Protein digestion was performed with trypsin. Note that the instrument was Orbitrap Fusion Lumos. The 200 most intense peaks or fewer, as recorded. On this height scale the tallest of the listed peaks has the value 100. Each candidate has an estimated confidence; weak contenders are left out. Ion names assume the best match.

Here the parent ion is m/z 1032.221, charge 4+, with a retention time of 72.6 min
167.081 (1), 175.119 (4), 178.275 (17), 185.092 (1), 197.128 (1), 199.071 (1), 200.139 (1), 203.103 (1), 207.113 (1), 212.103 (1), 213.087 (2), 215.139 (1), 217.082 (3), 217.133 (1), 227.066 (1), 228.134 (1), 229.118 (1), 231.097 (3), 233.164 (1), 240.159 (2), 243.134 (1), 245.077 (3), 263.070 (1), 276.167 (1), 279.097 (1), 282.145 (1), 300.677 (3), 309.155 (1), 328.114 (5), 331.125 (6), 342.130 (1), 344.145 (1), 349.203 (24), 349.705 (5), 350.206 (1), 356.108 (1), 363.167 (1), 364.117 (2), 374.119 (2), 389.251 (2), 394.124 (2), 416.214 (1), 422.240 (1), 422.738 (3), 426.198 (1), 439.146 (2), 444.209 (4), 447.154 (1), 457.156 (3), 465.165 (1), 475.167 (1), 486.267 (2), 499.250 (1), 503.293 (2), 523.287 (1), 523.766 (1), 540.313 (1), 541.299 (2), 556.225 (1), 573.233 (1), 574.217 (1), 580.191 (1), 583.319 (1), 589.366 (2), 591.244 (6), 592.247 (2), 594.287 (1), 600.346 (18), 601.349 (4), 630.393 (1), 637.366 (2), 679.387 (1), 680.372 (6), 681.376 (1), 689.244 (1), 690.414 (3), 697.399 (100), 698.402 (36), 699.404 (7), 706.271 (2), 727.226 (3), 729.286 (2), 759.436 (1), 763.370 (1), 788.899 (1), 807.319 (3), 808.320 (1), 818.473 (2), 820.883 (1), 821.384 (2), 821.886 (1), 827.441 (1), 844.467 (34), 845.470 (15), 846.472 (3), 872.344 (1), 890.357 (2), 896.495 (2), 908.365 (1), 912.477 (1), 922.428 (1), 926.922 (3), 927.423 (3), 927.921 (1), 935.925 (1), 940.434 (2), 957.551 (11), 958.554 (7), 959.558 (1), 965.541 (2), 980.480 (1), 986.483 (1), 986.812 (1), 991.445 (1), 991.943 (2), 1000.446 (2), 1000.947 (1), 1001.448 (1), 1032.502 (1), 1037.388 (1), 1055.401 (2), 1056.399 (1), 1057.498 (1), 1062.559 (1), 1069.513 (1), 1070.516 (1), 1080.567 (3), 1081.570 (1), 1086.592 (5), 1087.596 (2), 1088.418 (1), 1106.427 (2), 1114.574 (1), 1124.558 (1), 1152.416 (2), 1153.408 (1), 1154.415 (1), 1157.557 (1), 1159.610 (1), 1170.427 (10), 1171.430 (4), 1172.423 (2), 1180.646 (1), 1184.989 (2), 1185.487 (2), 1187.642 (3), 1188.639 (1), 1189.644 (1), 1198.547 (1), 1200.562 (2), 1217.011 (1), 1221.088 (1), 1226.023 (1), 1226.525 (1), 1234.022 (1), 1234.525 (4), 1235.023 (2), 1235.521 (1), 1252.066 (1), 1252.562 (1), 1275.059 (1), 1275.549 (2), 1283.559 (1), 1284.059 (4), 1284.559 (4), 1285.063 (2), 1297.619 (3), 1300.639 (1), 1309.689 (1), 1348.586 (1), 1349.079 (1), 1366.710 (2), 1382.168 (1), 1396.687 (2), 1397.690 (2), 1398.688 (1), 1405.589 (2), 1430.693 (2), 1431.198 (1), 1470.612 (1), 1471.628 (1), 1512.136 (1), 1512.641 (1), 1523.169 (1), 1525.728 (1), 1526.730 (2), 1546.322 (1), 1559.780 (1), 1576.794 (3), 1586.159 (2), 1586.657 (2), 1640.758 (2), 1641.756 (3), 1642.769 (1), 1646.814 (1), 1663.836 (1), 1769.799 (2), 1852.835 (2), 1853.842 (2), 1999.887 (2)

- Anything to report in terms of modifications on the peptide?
  Yes, it bears oxidation on M5 and oxidation on M9.

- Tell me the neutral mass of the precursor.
  Neutral mass = 4 × (m/z − 1.00728) = 4124.855 Da.

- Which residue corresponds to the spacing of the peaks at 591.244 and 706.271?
  Between the peaks lies a gap of 115.027, matching aspartate (D), for which the residue mass is 115.027.

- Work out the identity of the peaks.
  internal-PS-H2O 167.081, y1 175.119, internal-PS 185.092, internal-LT-H2O 197.128, b2-H2O 199.071, internal-NL-CO 200.139, internal-TT 203.103, internal-PN 212.103, internal-DP 213.087, internal-LT 215.139, b2 217.082, internal-ED-H2O 227.066, internal-NL 228.134, internal-EV 229.118, internal-ET 231.097, internal-EL 243.134, internal-ED 245.077, internal-M[+15.9949]D 263.070, y2 276.167, internal-PPS 282.145, y5^2+ 300.677, internal-PPN 309.155, b3 331.125, internal-VED 344.145, y6^2+ 349.203, y6^2+ isotope 349.705, y6^2+ 2nd isotope 350.206, internal-EDE-H2O 356.108, internal-M[+15.9949]DT 364.117, internal-EDE 374.119, y3 389.251, a4 416.214, internal-PPNL 422.240, y7^2+ 422.738, b4-H2O 426.198, b4 444.209, internal-M[+15.9949]DTT 465.165, internal-EDET 475.167, y4-NH3 486.267, y4 503.293, internal-PPNLT 523.287, b5-H2O 573.233, b5-NH3 574.217, y5-NH3 583.319, b5 591.244, b5 isotope 592.247, y5 600.346, y5 isotope 601.349, y6-H2O 679.387, y6-NH3 680.372, y6-NH3 isotope 681.376, b6-NH3 689.244, y6 697.399, y6 isotope 698.402, y6 2nd isotope 699.404, b6 706.271, b7 807.319, b7 isotope 808.320, y7-NH3 827.441, y7 844.467, y7 isotope 845.470, y7 2nd isotope 846.472, b8-H2O 890.357, b8 908.365, y8 957.551, y8 isotope 958.554, y8 2nd isotope 959.558, b9-H2O 1037.388, b9 1055.401, b9 isotope 1056.399, y9 1086.592, y9 isotope 1087.596, b10-CH4SO 1106.427, y19^2+ 1114.574, b10-H2O 1152.416, b10 1170.427, b10 isotope 1171.430, y10 1187.642, y10 isotope 1188.639, y10 2nd isotope 1189.644, b22^2+ 1234.022, b22^2+ isotope 1234.525, b22^2+ 2nd isotope 1235.023, b22^2+ 3rd isotope 1235.521, b23^2+ 1283.559, b23^2+ isotope 1284.059, b23^2+ 2nd isotope 1284.559, b23^2+ 3rd isotope 1285.063, b25^2+ 1405.589, b27-NH3^2+ 1512.136, b27-NH3^2+ isotope 1512.641

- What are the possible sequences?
  SENLM[+15.9949]DTTM[+15.9949]DPPSSMNDALREVVEDETELFPPNLTR
Estimated probability: 0.99

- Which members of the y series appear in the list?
  y1, y2, y3, y4, y5, y6, y7, y8, y9, y10 and y19.

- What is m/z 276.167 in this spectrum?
  The peak at m/z 276.167 comes from y2, that is, the last 2 residues (TR), charge 1+.

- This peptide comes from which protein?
  DNA replication licensing factor MCM7 (MCM7, P38132), residues 163 to 198.